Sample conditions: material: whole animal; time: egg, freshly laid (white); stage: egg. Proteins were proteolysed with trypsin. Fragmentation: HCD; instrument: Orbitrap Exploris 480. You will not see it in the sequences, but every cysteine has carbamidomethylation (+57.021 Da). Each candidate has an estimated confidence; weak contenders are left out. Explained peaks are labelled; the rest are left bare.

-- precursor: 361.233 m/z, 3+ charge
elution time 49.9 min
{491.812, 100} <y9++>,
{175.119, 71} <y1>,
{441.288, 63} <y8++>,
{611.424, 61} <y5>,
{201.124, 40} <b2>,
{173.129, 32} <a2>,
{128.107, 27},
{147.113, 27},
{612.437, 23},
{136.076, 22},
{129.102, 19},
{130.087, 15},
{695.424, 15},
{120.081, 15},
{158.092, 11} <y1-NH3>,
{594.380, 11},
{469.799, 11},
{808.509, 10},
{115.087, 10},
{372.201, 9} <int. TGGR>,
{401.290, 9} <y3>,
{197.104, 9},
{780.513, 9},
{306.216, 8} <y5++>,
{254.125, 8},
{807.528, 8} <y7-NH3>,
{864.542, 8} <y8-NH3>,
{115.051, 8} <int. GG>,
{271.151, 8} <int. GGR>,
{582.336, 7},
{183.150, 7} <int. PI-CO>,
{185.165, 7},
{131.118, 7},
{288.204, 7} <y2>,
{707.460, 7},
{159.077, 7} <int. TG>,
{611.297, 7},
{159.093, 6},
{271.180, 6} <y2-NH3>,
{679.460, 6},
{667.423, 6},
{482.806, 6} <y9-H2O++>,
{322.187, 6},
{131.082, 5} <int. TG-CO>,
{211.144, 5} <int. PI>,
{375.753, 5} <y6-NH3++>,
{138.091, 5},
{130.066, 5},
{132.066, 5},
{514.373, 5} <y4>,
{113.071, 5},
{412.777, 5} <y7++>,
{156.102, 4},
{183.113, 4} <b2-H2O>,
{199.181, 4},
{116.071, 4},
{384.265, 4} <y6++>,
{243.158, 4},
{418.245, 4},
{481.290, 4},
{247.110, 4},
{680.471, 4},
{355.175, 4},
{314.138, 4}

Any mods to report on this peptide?
Modifications to report: none.

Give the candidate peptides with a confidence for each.
VTGGRPILIR (confidence 99%)

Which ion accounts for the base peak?
Peak at m/z 491.812, assigned y9++: the last 9 residues (TGGRPILIR), charge 2+.

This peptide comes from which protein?
Fatty acyl-CoA reductase (A0A8R2AKD1), residues 373 to 382.

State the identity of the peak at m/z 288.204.
Peak m/z 288.204 -> y2: the last 2 residues (IR), charge 1+.